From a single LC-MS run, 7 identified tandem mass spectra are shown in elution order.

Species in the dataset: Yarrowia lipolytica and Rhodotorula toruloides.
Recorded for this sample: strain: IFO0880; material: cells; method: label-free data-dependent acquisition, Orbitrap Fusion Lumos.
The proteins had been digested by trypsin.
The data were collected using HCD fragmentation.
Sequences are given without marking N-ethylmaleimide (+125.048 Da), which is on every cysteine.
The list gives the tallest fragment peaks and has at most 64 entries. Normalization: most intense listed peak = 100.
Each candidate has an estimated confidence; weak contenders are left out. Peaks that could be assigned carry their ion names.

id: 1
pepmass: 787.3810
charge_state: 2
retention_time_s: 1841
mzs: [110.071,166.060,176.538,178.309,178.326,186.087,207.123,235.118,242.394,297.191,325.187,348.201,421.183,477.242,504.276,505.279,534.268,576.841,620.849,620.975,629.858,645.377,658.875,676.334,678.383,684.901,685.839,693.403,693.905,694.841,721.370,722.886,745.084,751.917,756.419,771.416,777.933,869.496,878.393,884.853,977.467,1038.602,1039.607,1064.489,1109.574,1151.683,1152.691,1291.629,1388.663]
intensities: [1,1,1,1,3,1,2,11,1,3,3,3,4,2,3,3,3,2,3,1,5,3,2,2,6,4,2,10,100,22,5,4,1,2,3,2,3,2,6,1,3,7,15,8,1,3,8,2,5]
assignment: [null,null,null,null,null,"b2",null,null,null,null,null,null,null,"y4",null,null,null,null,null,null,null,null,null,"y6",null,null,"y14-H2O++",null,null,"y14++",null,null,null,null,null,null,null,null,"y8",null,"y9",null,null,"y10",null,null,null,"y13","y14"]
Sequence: GQPGGLSVSDAQSQSR
P(correct): 90%
Formula: C62H104N22O26 | Bonds covered: 7 of 15 | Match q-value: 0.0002 | Measured neutral mass: 1572.747 Da

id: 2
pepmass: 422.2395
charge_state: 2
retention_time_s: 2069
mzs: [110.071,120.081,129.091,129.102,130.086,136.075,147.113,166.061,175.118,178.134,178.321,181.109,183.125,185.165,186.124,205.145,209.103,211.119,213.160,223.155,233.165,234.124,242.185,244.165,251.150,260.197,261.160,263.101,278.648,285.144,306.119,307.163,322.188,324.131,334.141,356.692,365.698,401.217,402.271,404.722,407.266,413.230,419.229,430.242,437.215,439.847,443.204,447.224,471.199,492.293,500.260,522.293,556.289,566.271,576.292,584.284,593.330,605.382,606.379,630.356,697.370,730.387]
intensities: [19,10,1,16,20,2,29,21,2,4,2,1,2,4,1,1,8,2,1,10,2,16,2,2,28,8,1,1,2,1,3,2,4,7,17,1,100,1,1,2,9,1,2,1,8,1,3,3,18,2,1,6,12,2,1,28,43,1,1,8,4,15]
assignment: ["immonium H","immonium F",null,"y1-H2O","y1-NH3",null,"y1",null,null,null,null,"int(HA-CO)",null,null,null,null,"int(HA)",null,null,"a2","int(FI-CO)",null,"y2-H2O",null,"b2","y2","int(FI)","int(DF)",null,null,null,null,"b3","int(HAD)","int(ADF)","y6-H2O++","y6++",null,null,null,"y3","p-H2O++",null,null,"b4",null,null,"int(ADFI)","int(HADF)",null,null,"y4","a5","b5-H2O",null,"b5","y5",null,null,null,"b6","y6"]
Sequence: IHADFIK
P(correct): 99%
Formula: C40H62N10O10 | Bonds covered: 6 of 6 | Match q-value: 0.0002 | Measured neutral mass: 842.464 Da

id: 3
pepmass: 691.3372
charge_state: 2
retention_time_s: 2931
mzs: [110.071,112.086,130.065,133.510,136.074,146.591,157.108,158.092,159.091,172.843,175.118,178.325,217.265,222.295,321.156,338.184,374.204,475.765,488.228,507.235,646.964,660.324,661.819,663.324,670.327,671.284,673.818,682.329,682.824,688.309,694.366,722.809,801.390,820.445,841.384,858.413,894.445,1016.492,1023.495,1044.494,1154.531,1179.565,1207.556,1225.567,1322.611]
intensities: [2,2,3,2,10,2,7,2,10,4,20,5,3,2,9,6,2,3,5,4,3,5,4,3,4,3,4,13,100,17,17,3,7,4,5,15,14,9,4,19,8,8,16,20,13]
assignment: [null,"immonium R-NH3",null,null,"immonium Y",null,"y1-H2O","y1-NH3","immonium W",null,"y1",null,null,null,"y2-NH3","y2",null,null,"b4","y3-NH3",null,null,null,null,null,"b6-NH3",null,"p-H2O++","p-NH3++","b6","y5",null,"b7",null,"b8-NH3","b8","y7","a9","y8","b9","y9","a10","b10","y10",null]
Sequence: RAMEAELGWYR
P(correct): 99%
Formula: C61H92N18O17S | Bonds covered: 9 of 10 | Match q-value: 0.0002 | Measured neutral mass: 1380.660 Da

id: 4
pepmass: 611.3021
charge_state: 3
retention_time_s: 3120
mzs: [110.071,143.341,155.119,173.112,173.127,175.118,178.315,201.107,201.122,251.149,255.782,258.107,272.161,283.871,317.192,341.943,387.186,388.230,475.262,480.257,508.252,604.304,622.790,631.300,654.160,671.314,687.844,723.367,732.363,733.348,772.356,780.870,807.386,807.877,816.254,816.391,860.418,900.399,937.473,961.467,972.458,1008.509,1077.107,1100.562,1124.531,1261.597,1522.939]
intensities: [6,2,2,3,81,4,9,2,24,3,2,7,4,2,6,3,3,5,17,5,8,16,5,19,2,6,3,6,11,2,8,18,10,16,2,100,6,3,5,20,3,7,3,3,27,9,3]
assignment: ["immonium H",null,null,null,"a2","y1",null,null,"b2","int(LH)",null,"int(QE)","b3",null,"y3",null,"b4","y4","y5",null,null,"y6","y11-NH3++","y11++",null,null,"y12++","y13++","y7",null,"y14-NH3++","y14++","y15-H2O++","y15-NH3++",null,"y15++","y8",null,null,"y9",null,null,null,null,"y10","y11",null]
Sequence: SLADALHYTQQESAAAR
P(correct): 99%
Formula: C77H122N24O28 | Bonds covered: 14 of 16 | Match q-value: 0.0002 | Measured neutral mass: 1830.884 Da

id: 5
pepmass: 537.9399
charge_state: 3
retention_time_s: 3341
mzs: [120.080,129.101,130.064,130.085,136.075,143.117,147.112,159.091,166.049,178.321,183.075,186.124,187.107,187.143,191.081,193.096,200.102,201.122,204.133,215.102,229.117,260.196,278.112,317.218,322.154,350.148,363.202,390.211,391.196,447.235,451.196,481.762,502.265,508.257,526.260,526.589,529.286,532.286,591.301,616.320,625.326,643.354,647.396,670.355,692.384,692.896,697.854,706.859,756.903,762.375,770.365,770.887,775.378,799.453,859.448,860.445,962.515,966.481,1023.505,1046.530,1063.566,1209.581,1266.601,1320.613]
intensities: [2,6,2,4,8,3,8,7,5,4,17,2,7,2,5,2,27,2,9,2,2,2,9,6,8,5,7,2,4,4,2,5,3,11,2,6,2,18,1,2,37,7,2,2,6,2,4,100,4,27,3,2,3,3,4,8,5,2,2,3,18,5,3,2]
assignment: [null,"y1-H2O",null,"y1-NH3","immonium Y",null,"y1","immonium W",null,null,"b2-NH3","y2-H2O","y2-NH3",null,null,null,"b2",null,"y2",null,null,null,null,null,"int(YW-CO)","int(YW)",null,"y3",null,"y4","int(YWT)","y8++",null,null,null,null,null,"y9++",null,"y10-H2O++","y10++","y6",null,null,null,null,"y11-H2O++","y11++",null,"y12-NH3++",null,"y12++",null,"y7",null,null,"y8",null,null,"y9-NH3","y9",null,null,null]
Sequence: AQYWTYRPVGWGK
P(correct): 99%
Formula: C78H106N20O18 | Bonds covered: 11 of 12 | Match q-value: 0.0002 | Measured neutral mass: 1610.798 Da

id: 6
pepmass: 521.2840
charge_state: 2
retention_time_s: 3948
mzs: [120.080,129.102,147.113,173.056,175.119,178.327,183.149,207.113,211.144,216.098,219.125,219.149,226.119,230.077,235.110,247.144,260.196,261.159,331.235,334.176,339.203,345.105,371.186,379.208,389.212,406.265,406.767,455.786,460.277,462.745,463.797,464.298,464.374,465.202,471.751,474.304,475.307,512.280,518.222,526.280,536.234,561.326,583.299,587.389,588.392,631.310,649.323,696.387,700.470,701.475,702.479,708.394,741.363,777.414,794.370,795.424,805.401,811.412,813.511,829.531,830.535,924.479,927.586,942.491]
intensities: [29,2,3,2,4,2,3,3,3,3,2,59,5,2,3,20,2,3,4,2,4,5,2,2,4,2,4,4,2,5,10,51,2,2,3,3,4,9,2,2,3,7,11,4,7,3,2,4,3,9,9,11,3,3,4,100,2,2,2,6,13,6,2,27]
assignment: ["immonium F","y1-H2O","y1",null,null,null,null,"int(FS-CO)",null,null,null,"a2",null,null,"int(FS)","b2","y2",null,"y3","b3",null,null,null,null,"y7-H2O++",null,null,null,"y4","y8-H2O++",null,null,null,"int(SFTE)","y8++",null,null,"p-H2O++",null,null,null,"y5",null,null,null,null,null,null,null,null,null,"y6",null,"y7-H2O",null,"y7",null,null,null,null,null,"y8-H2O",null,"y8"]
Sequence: VFSFTEALK
P(correct): 99%
Formula: C50H76N10O14 | Bonds covered: 8 of 8 | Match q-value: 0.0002 | Measured neutral mass: 1040.553 Da
Likely co-fragmented peptide: LPQIITVVR [z=2] - 175.119 y1, 211.144 b2, 339.203 b3, 474.304 y4, 587.389 y5, 700.470 y6

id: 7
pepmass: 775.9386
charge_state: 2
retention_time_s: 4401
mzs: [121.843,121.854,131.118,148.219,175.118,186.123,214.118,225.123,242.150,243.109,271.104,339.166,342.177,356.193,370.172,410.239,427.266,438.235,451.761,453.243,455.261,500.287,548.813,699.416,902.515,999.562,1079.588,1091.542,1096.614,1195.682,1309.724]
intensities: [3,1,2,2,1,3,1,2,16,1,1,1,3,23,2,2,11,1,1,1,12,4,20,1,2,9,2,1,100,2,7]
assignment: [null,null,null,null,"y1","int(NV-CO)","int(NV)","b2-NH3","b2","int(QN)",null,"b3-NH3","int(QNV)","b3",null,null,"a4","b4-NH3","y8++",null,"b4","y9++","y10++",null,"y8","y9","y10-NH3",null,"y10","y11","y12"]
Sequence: LQNVPPPMSSLVLR
P(correct): 90%
Formula: C69H119N19O19S | Bonds covered: 6 of 13 | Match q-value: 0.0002 | Measured neutral mass: 1549.863 Da